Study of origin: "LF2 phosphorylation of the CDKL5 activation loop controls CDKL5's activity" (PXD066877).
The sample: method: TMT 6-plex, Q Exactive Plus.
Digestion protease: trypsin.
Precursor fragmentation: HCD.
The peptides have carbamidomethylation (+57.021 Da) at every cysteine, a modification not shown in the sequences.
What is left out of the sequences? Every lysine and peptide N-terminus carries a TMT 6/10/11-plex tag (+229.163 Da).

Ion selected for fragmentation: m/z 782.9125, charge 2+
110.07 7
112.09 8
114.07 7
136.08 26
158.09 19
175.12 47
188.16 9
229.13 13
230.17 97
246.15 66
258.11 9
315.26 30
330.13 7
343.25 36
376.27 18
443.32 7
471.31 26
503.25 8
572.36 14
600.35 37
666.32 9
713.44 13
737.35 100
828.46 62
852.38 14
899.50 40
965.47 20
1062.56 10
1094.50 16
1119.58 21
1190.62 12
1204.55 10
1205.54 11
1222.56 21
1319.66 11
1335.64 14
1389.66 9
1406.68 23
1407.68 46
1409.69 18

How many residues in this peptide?
Peptide length = 12 residues.

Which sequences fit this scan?
LQEIDAYGAEAR
Confidence: firm, 99%
Other contenders: none

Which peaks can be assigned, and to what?
imm(R-NH3): 112.09
imm(Y): 136.08
y1-NH3: 158.09
y1: 175.12
y2-NH3: 229.13
whole tag: 230.17
y2: 246.15
internal QE: 258.11
a1: 315.26
b1: 343.25
a2: 443.32
b2: 471.31
y5: 503.25
a3: 572.36
b3: 600.35
y6: 666.32
b4: 713.44
y7: 737.35
b5: 828.46
y8: 852.38
b6: 899.50
y9: 965.47
b7: 1062.56
y10: 1094.50
b8: 1119.58
b9: 1190.62
y11-H2O: 1204.55
y11-NH3: 1205.54
y11: 1222.56
b10: 1319.66

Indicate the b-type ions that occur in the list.
b1, b2, b3, b4, b5, b6, b7, b8, b9 and b10.

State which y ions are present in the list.
y1, y2, y5, y6, y7, y8, y9, y10 and y11.

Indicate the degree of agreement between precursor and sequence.
Theory gives m/z 782.9121; the error is then +0.6 ppm.